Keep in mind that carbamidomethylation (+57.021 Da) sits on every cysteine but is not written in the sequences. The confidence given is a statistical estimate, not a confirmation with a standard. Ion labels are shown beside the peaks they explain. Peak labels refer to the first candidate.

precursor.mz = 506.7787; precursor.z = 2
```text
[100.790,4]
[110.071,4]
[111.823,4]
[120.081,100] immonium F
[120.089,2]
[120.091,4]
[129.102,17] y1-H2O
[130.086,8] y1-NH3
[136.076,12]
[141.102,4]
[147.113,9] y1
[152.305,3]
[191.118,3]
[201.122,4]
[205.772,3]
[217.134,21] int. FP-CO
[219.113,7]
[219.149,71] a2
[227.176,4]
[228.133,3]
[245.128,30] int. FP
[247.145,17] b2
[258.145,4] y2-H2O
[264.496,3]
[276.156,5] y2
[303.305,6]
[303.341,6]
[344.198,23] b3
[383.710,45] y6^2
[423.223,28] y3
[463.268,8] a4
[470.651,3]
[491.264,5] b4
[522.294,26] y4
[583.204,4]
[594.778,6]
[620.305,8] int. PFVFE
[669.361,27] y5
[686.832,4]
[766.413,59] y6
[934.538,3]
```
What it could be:
* VFPFVFEK, almost certain, 99%
PTMs: none | Molecular formula: C53H73N9O11 | Precursor mass error: -0.1 ppm | Explained intensity: 84% | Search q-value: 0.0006 | Observed mass: 1011.543 Da | Cleavage: one end was not made by the enzyme | Stretches of unproven order: V1-F2

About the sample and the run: Digestion enzyme: trypsin. The peptide ions were fragmented by HCD.